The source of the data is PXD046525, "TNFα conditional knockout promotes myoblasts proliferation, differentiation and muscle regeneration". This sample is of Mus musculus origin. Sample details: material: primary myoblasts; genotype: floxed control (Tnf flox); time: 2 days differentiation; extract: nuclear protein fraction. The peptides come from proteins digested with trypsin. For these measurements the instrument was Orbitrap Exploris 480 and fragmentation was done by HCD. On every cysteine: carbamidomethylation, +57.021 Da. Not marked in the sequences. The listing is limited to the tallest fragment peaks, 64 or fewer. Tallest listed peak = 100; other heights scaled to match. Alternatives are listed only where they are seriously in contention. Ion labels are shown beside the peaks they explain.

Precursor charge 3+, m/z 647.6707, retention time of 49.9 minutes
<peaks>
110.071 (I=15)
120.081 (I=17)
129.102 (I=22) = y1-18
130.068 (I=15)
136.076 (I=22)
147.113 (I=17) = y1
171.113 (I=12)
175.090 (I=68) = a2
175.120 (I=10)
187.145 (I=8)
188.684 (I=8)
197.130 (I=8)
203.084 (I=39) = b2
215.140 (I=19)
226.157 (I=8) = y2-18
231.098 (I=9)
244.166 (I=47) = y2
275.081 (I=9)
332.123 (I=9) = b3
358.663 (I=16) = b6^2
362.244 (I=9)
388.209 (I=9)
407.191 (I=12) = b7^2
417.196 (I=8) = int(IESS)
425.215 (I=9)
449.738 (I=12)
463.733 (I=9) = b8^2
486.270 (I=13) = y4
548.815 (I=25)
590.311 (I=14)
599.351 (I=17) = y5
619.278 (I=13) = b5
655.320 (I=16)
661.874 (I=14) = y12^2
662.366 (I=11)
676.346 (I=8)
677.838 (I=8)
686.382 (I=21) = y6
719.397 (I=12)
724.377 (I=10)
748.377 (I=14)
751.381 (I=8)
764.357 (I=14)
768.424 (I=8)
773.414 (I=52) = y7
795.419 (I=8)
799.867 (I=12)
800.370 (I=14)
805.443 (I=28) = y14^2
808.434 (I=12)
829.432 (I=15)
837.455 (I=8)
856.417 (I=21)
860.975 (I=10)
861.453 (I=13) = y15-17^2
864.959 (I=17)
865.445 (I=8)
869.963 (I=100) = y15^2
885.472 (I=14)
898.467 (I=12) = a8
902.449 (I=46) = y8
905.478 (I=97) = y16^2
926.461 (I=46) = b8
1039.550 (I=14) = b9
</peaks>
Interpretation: MAEMRPPLIESSINQPK
ID confidence: confident
Modified residues: none | Precursor mass error: +2.2 ppm | Intensity explained: 61% | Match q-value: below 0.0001 | Protein match: Erbin (Erbin, Q80TH2) | Precursor neutral mass: 1939.990 Da | Stretches of unproven order: M4-R5, N14-Q15